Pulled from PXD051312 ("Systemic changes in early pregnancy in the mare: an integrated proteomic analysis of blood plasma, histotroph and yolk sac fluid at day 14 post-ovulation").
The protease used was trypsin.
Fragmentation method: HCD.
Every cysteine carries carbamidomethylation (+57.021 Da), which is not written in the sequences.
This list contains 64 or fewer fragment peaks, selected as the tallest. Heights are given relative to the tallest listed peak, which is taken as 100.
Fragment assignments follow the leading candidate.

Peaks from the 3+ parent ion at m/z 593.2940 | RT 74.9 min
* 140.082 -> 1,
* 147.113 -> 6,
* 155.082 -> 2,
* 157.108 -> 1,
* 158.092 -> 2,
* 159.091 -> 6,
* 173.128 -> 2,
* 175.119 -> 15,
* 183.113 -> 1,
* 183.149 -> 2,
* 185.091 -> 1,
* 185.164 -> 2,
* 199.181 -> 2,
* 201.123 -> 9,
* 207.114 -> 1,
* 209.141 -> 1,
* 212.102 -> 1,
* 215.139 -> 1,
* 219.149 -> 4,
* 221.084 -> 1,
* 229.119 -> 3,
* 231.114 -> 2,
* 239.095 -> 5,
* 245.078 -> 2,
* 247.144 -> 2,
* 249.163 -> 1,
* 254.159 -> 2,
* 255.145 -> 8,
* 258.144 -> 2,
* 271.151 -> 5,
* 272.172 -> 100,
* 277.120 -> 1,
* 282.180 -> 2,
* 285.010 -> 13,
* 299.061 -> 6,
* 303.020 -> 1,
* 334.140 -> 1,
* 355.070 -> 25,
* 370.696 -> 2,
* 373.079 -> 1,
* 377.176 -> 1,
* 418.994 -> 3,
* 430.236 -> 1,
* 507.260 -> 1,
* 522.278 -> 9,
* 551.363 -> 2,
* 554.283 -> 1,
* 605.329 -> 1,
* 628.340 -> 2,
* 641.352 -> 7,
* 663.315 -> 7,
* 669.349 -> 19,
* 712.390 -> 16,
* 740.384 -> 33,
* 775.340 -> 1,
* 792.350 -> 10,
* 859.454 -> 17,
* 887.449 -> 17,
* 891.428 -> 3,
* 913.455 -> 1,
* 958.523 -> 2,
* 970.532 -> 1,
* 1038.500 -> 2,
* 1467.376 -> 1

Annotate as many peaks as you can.
175.119  y1
272.172  y2
663.315  y5
792.350  y6
891.428  y7
1038.500  y8
271.151  b2
522.278  b5
669.349  b6
740.384  b7
370.696  b7++
887.449  b8
157.108  y1-H2O
158.092  y1-NH3
254.159  y2-H2O
255.145  y2-NH3
641.352  a6
712.390  a7
859.454  a8
155.082  int(PG)
201.123  int(VE-CO)
212.102  int(NP)
219.149  int(FV-CO)
229.119  int(VE)
245.078  int(ED)
247.144  int(FV)
277.120  int(EF)

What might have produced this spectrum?
1. RNPPGFAFVEFEDPR: 99%

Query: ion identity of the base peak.
What appears at m/z 272.172 is y2, namely the last 2 residues (PR), charge 1+.

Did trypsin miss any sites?
1 skipped, after R1.

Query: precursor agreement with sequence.
That is an error of +1.0 ppm, since the calculated m/z is 593.2934.